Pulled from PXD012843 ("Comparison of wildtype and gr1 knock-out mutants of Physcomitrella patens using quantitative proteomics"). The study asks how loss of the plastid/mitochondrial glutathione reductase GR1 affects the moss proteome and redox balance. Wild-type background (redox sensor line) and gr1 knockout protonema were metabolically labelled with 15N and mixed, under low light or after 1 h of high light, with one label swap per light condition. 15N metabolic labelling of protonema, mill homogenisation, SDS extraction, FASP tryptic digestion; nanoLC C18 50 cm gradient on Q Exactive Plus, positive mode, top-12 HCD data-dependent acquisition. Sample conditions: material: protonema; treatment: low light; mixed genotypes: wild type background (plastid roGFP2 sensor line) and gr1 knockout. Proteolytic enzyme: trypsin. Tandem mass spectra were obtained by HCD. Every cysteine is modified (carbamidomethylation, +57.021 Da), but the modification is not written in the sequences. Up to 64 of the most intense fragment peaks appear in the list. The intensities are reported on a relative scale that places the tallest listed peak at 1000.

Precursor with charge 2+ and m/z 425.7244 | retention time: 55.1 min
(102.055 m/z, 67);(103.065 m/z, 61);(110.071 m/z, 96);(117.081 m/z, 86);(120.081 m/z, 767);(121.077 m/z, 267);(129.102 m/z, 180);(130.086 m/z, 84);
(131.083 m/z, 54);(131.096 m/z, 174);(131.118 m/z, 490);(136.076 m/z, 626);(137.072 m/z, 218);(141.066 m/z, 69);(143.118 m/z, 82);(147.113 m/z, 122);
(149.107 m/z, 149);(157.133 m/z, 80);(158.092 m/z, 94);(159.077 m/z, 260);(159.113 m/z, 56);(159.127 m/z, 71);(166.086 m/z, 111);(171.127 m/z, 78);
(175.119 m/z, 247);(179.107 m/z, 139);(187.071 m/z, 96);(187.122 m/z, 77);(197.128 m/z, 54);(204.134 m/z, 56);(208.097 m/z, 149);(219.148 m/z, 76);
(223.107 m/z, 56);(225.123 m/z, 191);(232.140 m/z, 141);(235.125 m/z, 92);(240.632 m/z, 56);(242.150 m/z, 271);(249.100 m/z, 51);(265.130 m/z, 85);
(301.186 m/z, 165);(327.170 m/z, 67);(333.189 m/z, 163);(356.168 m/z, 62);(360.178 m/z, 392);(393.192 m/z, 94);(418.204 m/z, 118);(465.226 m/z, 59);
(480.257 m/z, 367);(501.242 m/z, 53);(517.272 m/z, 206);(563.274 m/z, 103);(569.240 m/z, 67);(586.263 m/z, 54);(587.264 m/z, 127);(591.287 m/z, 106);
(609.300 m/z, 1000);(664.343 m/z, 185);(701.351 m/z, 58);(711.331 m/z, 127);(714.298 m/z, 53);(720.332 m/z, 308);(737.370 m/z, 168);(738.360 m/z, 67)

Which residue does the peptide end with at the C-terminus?
Arginine, written R.

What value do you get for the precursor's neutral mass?
Applying (m/z − 1.00728) × 2 yields 849.434 Da.

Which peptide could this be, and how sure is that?
* LQEFTGR	very high

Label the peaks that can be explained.
102.06: immonium E; 120.08: immonium F; 131.08: int(TG-CO); 141.07: int(TG-H2O); 158.09: y1-NH3; 159.08: int(TG); 175.12: y1; 225.12: b2-NH3; 232.14: y2; 240.63: y4++; 242.15: b2; 333.19: y3; 360.18: y6-H2O++; 480.26: y4; 591.29: y5-H2O; 609.30: y5; 720.33: y6-NH3

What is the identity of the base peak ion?
Identity of m/z 609.300: y5 - the last 5 residues (EFTGR), charge 1+.

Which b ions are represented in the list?
b2.

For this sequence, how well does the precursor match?
Theory gives m/z 425.7245; the error is then -0.3 ppm.

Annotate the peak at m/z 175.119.
m/z: 175.119 | Ion: y1 | Description: the last residue (R), charge 1+